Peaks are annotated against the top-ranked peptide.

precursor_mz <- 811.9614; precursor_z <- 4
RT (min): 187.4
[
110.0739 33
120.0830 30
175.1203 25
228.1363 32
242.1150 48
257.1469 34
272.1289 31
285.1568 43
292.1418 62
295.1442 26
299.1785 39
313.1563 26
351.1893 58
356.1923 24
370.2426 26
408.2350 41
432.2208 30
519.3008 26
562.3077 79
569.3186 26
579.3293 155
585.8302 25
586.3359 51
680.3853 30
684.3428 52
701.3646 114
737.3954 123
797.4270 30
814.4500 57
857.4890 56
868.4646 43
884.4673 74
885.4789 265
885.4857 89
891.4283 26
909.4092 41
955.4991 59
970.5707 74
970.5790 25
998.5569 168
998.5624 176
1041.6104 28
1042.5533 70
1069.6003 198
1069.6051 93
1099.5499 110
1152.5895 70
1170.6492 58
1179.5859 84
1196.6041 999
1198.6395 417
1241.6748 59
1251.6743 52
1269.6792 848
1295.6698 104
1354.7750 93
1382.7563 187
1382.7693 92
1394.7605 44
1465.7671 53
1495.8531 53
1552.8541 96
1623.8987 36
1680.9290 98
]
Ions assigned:
| m/z | ion |
|---|---|
| 175.1203 | y(1) |
| 579.3293 | y(5) |
| 680.3853 | y(6) |
| 737.3954 | y(7) |
| 884.4673 | y(8) |
| 955.4991 | y(9) |
| 1042.5533 | y(10) |
| 1099.5499 | y(11) |
| 1196.6041 | y(12) |
| 1295.6698 | y(13) |
| 1394.7605 | y(14) |
| 1465.7671 | y(15) |
| 586.3359 | b(4) |
| 701.3646 | b(5) |
| 351.1893 | b(5)(2+) |
| 814.4500 | b(6) |
| 885.4857 | b(7) |
| 998.5624 | b(8) |
| 1069.6051 | b(9) |
| 1198.6395 | b(10) |
| 1269.6792 | b(11) |
| 1382.7693 | b(12) |
| 1495.8531 | b(13) |
| 1552.8541 | b(14) |
| 1623.8987 | b(15) |
| 1680.9290 | b(16) |
| 408.2350 | y(3)-NH3 |
| 562.3077 | y(5)-NH3 |
| 1179.5859 | y(12)-NH3 |
| 569.3186 | b(4)-NH3 |
| 285.1568 | b(4)-NH3(2+) |
| 684.3428 | b(5)-NH3 |
| 797.4270 | b(6)-NH3 |
| 868.4646 | b(7)-NH3 |
| 1251.6743 | b(11)-H2O |
| 857.4890 | a(7) |
| 970.5707 | a(8) |
| 1041.6104 | a(9) |
| 1170.6492 | a(10) |
| 1354.7750 | a(12) |
| 110.0739 | imm(H) |
| 120.0830 | imm(F) |
Top hit: [iTRAQ4plex]-GLRDDLALAEALLGAGVAVVPGSAFGTPGHIR
Conf.: 0.90
Could also be: -
Monoisotopic mass: 3243.7850 Da; Matched intensity: 77%; Bonds covered: 25 of 31; Order not shown by the fragments: G1-D4, P28-I31

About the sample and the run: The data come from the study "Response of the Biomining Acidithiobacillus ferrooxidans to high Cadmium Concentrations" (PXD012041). Species sampled: Acidithiobacillus ferrooxidans ATCC 53993. Peptides were generated by digestion with trypsin. Spectrometer: TripleTOF 5600.